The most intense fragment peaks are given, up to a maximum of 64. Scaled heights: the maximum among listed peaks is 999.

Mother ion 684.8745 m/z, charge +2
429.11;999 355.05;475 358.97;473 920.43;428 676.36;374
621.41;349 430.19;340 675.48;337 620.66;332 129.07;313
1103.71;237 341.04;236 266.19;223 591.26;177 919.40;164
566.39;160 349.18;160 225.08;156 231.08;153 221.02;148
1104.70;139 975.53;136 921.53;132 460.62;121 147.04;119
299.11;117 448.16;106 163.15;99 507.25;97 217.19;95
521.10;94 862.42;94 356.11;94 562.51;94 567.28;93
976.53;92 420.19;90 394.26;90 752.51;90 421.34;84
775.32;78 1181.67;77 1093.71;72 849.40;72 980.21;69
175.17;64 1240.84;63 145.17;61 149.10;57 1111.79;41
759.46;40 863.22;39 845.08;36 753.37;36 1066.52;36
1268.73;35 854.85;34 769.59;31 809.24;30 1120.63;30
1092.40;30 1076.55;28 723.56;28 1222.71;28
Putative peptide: KHQISMQVAQAK
Probability correct: 99%
Explained intensity: 27% | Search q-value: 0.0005 | Species: Mus musculus | Neutral mass: 1367.734 Da | Residues the ladder does not order: M6-A11
Peak annotations: 129.07 y(1)-H2O+; 147.04 y(1)+; 266.19 b(2)+; 394.26 b(3)+; 507.25 b(4)+; 566.39 a(5)+; 620.66 y(11)++; 676.36 parent-H2O++; 775.32 y(7)+; 862.42 y(8)+; 975.53 y(9)+; 976.53 y(9)+ isotope; 1103.71 y(10)+; 1104.70 y(10)+ isotope; 1240.84 y(11)+

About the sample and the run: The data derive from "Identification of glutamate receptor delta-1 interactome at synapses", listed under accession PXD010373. The sample under study is from Mus musculus. Experimental condition: strain: Swiss; material: brain synaptic membrane fraction; time: postnatal day 15; extract: immunoprecipitation, on-bead tryptic digest. Protease: trypsin. The instrument was Orbitrap Fusion Lumos, and the fragmentation method was HCD. Fragment m/z values are accurate only to about 0.5.